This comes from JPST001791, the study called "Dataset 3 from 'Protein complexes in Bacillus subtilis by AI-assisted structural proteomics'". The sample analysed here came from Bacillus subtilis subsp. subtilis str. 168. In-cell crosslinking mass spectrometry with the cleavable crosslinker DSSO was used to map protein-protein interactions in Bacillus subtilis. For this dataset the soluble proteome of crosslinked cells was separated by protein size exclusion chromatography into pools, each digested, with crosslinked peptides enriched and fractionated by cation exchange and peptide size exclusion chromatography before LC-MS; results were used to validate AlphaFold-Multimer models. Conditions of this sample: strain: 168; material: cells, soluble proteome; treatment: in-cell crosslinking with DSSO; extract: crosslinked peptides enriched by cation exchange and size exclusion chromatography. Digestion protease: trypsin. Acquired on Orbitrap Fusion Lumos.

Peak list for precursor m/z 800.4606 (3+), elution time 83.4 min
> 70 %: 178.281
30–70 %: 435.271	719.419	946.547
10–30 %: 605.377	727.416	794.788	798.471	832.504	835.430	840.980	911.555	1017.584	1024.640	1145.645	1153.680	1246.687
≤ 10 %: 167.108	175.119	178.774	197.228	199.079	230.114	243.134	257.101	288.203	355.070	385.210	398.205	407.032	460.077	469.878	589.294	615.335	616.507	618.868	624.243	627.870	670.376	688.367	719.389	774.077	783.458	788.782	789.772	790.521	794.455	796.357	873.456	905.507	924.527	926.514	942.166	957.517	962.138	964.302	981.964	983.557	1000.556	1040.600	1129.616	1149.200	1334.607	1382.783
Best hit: KLIGEVSALLETQANLNGIFIR - confident, 99%
PTMs: none; Theoretical neutral mass: 2398.3584 Da; Bonds covered: 14 of 21; Residues whose order the peaks leave open: K1-A8
Peak assignments: 175.119 y1, 230.114 int TQ, 243.134 int LE, 288.203 y2, 435.271 y3, 605.377 y5, 615.335 y11-NH3 2+, 618.868 b12-H2O 2+, 627.870 b12 2+, 688.367 y12 2+, 719.419 y6, 727.416 b14 2+, 794.455 parent-H2O 3+, 794.788 parent-NH3 3+, 798.471 b8, 832.504 y7, 840.980 b16 2+, 911.555 b9, 926.514 b18 2+, 946.547 y8, 1000.556 y9-NH3, 1017.584 y9, 1024.640 b10, 1145.645 y10, 1153.680 b11, 1246.687 y11, 1382.783 b13